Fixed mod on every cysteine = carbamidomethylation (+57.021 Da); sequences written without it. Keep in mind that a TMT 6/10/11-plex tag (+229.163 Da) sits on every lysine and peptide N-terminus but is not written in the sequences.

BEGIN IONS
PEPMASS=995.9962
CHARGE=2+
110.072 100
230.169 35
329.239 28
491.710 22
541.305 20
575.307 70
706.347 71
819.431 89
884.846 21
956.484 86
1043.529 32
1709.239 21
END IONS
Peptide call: VMDMLHSM[+15.9949]GPDTVVIT
Posterior probability: 85%
Other contenders: something unlisted 15%
Modifications: oxidation on M8 | Molecular formula: C82[13C]4H144N19[15N]O27S3 | Mass error: +0.1 ppm | Protein match: Pyridoxal kinase (PDXK, O00764) | Neutral mass: 1989.978 Da | Cleavage: one end was not made by the enzyme | Order not shown by the fragments: M2-D3, M8-T16
Assigned peaks: {"329.239": "b1", "575.307": "b3", "706.347": "b4", "819.431": "b5", "956.484": "b6", "1043.529": "b7", "110.072": "H immonium", "230.169": "intact tag"}

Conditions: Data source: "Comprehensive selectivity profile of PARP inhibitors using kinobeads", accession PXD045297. The sample was obtained from Homo sapiens. The sample: material: lysate mix of HEK293, K-562, HepG2 cells and placenta; method: kinobeads pull-down, TMT labelled. Proteolysis: trypsin.